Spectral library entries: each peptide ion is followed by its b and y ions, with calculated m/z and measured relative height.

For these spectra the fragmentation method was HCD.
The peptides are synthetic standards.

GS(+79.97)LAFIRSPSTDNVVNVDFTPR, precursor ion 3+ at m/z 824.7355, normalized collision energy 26
272.172 10 y2
373.219 12 y3
409.148 6 b4
474.251 6 y8++
520.288 15 y4
635.315 49 y5
713.822 12 b13++
734.383 29 y6
763.356 22 b14++
780.886 3 y14++
812.890 9 b15++
824.402 2 y15++
848.426 100 y7
869.912 4 b16++
902.453 10 y16++
912.434 2 b8
919.446 4 b17++
947.495 97 y8
958.995 8 y17++
1032.529 12 y18++
1046.563 5 y9
1068.048 7 y19++
1160.606 4 y10
1426.636 3 b13

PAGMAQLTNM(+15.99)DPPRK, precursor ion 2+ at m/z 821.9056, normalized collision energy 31
147.113 2 y1
169.097 4 b2
226.119 10 b3
357.159 7 b4
400.267 2 y3
428.196 6 b5
497.319 100 y4
556.255 8 b6
669.339 5 b7
737.861 3 y13++
759.382 2 y6
770.387 3 b8
773.379 3 y14++
873.425 5 y7
884.429 1 b9
974.472 10 y8
1087.556 8 y9
1146.492 27 b11
1215.615 6 y10
1286.652 6 y11
1474.714 2 y13

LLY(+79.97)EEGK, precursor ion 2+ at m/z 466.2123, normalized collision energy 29
147.113 7 y1
204.134 18 y2
227.175 14 b2
333.177 7 y3
409.670 15 y6++
462.219 9 y4
470.205 6 b3
599.248 4 b4
705.249 100 y5
818.333 69 y6

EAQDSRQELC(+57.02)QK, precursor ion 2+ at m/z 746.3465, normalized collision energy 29
147.113 50 y1
275.171 50 y2
435.202 50 y3
524.764 100 y8++
548.286 50 y4
646.307 25 y10++
681.825 75 y11++
944.407 75 b8
1048.520 25 y8
1057.491 75 b9
1217.521 75 b10
1345.580 50 b11

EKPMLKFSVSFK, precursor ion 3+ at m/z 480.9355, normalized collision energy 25
147.113 4 y1
294.181 2 y2
357.695 4 y6++
381.213 3 y3
421.742 3 y7++
478.284 2 y8++
480.282 5 y4
481.262 35 b8++
543.804 4 y9++
567.314 10 y5
592.331 100 y10++
599.322 2 b5
714.382 13 y6
842.477 3 y7
955.561 3 y8

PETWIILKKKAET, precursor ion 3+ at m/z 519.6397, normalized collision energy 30
120.066 19 y1
227.103 40 b2
249.108 2 y2
328.150 12 b3
352.719 7 y6++
409.261 11 y7++
448.240 11 y4
465.803 10 y8++
514.230 21 b4
522.345 9 y9++
576.335 25 y5
615.384 21 y10++
627.314 35 b5
654.906 5 b11++
665.908 100 y11++
704.430 30 y6
719.427 9 b12++
730.430 84 y12++
740.398 12 b6
817.514 28 y7
930.598 15 y8
1043.682 5 y9

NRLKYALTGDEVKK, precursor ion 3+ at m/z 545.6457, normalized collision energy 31
147.113 87 y1
275.208 21 y2
338.200 25 b5++
373.719 46 b6++
374.276 15 y3
384.235 23 b3
388.711 12 y7++
430.261 21 b7++
445.253 13 y8++
480.785 15 b8++
503.319 10 y4
512.330 63 b4
566.809 23 b10++
618.346 8 y5
631.330 52 b11++
680.865 19 b12++
744.912 23 b13++
776.415 100 y7
859.515 8 b7
889.499 40 y8
960.536 21 y9
1261.654 6 b11

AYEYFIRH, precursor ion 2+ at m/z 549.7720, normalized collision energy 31
156.077 44 y1
235.108 71 b2
286.669 2 y4++
312.178 19 y2
364.150 28 b3
368.200 11 y5++
425.262 25 y3
432.722 12 y6++
514.253 23 y7++
527.214 4 b4
572.330 56 y4
674.282 2 b5
735.394 88 y5
864.436 100 y6
943.467 12 b7
1027.500 4 y7